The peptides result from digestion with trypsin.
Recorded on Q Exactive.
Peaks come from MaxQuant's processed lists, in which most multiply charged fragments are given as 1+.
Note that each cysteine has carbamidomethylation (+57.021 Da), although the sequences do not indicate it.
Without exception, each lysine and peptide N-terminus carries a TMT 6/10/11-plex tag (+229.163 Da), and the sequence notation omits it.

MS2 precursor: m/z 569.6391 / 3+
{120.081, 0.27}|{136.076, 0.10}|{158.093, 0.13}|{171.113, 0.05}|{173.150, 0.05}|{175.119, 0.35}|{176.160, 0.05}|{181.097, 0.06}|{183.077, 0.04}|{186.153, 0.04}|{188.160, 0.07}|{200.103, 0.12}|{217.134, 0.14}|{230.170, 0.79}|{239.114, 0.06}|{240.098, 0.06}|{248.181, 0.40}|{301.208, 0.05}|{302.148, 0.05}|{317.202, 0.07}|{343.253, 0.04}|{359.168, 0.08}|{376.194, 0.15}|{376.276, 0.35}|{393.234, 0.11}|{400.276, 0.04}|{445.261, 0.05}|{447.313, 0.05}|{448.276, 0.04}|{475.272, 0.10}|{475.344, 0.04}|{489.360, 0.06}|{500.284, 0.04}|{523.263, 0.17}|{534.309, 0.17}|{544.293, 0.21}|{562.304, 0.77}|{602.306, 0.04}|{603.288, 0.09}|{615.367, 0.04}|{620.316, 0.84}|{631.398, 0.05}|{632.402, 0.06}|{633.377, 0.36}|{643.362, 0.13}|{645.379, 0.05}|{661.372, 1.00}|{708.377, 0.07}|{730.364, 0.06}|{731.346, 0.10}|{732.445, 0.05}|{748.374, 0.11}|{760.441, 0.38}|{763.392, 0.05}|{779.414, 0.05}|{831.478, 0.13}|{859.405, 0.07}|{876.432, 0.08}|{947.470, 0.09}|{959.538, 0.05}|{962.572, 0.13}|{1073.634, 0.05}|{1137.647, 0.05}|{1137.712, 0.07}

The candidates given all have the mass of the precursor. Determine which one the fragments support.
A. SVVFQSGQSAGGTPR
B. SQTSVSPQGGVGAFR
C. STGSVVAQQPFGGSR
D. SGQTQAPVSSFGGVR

Option C. Series b and y, matched ions: 3 for A, 3 for B, 14 for C and 2 for D.

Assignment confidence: very strong
Assigned peaks: 120.081: imm(F); 158.093: y1-NH3+; 171.113: internal VA; 175.119: y1+; 200.103: internal AQ; 230.170: cleaved tag; 302.148: y3-NH3+; 317.202: b1+; 359.168: y4-NH3+; 376.194: y4+; 475.272: b3+; 523.263: y5+; 534.309: a4+; 544.293: b4-H2O+; 562.304: b4+; 602.306: y6-H2O+; 603.288: y6-NH3+; 620.316: y6+; 633.377: a5+; 643.362: b5-H2O+; 661.372: b5+; 730.364: y7-H2O+; 731.346: y7-NH3+; 732.445: a6+; 748.374: y7+; 760.441: b6+; 831.478: b7+; 859.405: y8-NH3+; 876.432: y8+; 947.470: y9+; 959.538: b8+